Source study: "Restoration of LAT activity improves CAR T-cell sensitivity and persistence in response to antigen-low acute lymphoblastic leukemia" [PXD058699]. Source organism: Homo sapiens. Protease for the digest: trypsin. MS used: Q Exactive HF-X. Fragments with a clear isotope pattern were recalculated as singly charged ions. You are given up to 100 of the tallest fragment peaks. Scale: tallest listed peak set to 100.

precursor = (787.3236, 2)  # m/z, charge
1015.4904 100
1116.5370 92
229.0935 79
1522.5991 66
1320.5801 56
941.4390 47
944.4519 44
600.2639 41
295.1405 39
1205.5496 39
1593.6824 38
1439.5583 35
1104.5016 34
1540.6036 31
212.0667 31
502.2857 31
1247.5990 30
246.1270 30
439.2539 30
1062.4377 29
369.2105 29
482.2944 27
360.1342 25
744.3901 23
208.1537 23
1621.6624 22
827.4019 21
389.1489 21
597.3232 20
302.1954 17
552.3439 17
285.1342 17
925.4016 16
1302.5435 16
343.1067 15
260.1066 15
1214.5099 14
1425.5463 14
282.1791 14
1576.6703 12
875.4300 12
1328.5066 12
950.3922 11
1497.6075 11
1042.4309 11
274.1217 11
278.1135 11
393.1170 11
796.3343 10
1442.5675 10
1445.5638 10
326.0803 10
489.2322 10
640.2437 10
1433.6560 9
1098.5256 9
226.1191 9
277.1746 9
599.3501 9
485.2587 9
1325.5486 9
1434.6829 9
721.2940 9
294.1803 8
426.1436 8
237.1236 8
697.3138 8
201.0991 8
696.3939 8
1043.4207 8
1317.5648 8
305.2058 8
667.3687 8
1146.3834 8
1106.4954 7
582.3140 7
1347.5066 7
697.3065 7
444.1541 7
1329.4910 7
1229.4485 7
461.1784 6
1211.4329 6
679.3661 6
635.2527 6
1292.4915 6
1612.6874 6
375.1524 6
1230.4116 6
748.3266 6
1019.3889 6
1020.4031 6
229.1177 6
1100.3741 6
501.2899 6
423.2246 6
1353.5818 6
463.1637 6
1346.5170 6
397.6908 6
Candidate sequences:
1. NNMTAS[Phospho]MFDLSMK[Label:2H(4)]	99%
Modified residues: phosphorylation on S6 and a SILAC label on K13
Monoisotopic mass: 1572.6325 Da
Backbone bonds with an ion: 10 of 12
Observed mass: 1572.633 Da
Annotated peaks:
  1015.49 y9-H3PO4
  1116.54 y10-H3PO4
  229.09 b2
  944.45 y8-H3PO4
  212.07 b2-NH3
  369.21 y3
  482.29 y4
  360.13 b3
  744.39 y6
  597.32 y5
  343.11 b3-NH3
  1214.51 y10
  282.18 y2
  875.43 y7
  1042.43 y8
  1442.57 y12-NH3
  721.29 y12-H2O^2
  201.10 a2
  444.15 b4-NH3
  461.18 b4